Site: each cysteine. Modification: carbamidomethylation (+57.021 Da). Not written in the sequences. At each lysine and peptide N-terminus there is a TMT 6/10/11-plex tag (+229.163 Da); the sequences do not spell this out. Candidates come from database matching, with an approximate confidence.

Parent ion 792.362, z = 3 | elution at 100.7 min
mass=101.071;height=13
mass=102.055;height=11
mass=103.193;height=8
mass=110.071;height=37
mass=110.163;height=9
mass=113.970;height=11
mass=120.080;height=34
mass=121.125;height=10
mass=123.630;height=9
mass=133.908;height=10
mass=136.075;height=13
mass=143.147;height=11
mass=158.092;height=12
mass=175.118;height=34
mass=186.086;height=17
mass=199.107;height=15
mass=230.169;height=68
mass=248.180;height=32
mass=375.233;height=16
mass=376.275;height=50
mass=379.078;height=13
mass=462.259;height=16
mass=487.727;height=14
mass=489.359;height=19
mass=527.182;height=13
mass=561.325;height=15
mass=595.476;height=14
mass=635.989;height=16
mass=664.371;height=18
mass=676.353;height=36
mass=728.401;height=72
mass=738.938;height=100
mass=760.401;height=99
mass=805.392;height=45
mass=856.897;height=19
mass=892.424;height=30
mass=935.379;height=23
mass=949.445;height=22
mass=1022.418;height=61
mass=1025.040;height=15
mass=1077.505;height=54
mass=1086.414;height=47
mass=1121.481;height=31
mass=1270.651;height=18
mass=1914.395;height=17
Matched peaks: 101.071: immonium Q | 102.055: immonium E | 158.092: y1-NH3 | 175.118: y1 | 230.169: tag ion | 375.233: y3 | 462.259: b2 | 561.325: b3 | 676.353: b4 | 805.392: b5 | 892.424: b6 | 935.379: y8-CH4SO | 949.445: b7 | 1022.418: y9-CH4SO | 1077.505: b8 | 1086.414: y9 | 1121.481: y10-CH4SO
Matches:
- MTVDESGQLVSCSM(ox)DDTVR [very high, 99%]
Calculated mass: 2374.0654 Da | Backbone bonds with an ion: 10 of 18 | Neutral mass: 2374.064 Da

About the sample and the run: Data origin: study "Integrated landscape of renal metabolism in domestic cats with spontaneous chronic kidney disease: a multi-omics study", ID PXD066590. Sample species: Felis catus. Experimental condition: material: kidney cortex. The peptides result from digestion with trypsin. Mass spectrometer used: Orbitrap Fusion Lumos.